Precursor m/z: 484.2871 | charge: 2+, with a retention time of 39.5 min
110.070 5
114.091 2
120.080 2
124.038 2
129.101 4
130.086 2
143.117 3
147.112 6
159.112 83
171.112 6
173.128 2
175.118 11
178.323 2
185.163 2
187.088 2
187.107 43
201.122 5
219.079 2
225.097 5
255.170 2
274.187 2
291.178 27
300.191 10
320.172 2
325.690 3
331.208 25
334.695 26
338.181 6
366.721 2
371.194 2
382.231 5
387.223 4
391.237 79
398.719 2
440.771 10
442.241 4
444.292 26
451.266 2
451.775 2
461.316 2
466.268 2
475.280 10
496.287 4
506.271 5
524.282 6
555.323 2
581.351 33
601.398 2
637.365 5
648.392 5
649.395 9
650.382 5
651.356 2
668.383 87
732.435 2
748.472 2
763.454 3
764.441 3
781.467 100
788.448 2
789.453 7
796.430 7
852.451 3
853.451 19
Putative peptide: SVLSHIGVR (99%)
Modified residues: none
Calculated monoisotopic mass: 966.5611 Da
Precursor error: -1.5 ppm
Explained intensity: 86%
Measured neutral mass: 966.560 Da
Marked peaks:
781.47: y7
668.38: y6
159.11: a2
391.24: y7^2
187.11: b2
581.35: y5
291.18: y5^2
444.29: y4
334.70: y6^2
331.21: y3
175.12: y1
475.28: precursor-H2O^2
440.77: y8^2
300.19: b3
171.11: int IG
338.18: int LSH
524.28: b5
382.23: y7-H2O^2
110.07: immonium H
201.12: int LS
225.10: int SH
506.27: b5-H2O
637.37: b6
496.29: a5
387.22: b4
325.69: y6-H2O^2
143.12: int IG-CO
763.45: y7-H2O
764.44: y7-NH3
451.27: int LSHI
173.13: int LS-CO
274.19: y2
651.36: y6-NH3
320.17: int LSH-H2O

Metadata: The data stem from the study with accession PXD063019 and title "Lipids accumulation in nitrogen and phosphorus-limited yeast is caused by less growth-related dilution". Organisms in this study: Yarrowia lipolytica and Rhodotorula toruloides. Recorded for this sample: strain: IFO0880; material: cells; method: label-free data-dependent acquisition, Orbitrap Fusion Lumos. The digesting enzyme was trypsin. Precursor fragmentation: HCD.